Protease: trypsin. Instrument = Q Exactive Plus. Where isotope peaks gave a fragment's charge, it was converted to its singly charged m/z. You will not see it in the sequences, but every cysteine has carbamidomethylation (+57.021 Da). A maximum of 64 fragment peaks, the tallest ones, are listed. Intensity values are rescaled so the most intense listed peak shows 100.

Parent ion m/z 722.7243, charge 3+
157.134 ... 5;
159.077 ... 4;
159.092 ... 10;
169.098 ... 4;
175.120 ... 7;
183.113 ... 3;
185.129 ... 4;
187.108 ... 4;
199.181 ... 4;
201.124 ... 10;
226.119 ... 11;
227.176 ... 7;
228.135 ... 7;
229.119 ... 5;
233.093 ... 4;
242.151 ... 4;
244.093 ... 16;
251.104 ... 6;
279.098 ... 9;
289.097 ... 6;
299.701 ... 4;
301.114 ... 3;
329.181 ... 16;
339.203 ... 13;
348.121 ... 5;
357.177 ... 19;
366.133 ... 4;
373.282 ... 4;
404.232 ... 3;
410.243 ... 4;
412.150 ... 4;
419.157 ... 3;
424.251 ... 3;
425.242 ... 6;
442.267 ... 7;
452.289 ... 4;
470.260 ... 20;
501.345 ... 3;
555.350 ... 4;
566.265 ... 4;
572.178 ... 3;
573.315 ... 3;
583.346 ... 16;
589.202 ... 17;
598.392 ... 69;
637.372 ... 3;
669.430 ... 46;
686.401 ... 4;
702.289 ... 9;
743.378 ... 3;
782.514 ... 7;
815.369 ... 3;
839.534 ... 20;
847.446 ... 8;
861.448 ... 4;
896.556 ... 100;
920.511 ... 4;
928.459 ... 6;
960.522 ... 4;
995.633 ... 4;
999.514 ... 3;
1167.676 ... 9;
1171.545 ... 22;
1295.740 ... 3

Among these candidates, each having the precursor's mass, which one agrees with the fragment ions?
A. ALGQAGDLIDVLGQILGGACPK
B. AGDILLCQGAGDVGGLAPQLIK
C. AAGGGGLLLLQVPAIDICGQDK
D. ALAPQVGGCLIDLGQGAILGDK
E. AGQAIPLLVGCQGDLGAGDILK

B, that is, AGDILLCQGAGDVGGLAPQLIK.

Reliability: 99%
Peaks accounted for:
157.134	internal LA-CO
169.098	internal AP
185.129	internal LA
199.181	internal IL-CO
201.124	internal DI-CO
226.119	internal PQ
227.176	internal IL
228.135	internal GGL
229.119	internal DI
242.151	internal QL
244.093	b3
289.097	internal CQ
299.701	y5++
301.114	internal GAGD
329.181	a4
339.203	internal PQL
357.177	b4
373.282	y3
410.243	internal LAPQ
442.267	a5
452.289	internal PQLI
470.260	b5
501.345	y4
555.350	a6
583.346	b6
598.392	y5
669.430	y6
743.378	b7
782.514	y7
839.534	y8
896.556	y9
928.459	b9
995.633	y10
1167.676	y12
1171.545	b12
1295.740	y14